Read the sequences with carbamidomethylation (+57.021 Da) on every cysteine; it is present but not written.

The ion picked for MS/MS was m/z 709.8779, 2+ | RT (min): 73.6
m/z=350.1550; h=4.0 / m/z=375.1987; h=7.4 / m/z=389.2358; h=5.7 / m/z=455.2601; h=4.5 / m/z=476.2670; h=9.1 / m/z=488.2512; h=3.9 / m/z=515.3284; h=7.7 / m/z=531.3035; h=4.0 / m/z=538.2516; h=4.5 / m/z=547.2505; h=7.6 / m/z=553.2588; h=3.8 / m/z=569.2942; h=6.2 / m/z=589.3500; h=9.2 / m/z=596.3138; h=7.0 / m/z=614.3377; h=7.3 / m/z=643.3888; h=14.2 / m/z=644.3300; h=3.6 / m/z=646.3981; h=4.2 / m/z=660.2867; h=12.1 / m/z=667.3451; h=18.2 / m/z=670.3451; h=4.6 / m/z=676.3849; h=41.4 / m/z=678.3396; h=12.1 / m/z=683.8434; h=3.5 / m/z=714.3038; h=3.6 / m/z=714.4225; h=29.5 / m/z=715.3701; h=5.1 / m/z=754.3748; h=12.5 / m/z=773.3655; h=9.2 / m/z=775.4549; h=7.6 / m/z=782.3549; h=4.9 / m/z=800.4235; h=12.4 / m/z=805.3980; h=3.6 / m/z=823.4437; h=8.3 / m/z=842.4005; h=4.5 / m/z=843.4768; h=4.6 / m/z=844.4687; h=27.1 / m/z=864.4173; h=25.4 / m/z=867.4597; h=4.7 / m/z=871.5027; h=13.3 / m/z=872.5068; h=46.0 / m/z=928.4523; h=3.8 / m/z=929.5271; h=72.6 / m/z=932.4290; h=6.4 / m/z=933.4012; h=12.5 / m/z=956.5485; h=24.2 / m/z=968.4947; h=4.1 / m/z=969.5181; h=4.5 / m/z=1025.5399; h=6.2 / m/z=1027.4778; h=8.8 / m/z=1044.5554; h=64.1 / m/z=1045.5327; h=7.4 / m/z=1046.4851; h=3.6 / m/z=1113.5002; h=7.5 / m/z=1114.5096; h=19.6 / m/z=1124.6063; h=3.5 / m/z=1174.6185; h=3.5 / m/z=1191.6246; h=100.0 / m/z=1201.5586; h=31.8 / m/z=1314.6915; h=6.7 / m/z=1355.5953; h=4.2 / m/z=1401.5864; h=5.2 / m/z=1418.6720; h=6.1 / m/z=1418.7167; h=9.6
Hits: {"NIFDGPVSISEIK": 0.99}
Elemental formula: C64H103N15O21; Theoretical neutral mass: 1417.7453 Da; Bonds covered: 9 of 12; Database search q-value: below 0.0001; Precursor neutral mass: 1417.741 Da
Ion assignments: 375.20 = b(3)+ | 389.24 = y(3)+ | 476.27 = y(4)+ | 547.25 = b(5)+ | 589.35 = y(5)+ | 596.31 = y(11)++ | 676.38 = y(6)+ | 775.45 = y(7)+ | 872.51 = y(8)+ | 929.53 = y(9)+ | 1044.56 = y(10)+ | 1191.62 = y(11)+
Further peaks fit a co-eluting peptide: EAMQLEAGAGVAIR, charge 2, m/z 708.37; its peaks: 515.33 = y(5)+ | 643.39 = y(7)+ | 714.42 = y(8)+ | 956.55 = y(10)+

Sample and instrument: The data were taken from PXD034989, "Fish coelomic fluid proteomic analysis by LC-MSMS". Proteins were proteolysed with trypsin. MS instrument: timsTOF Pro.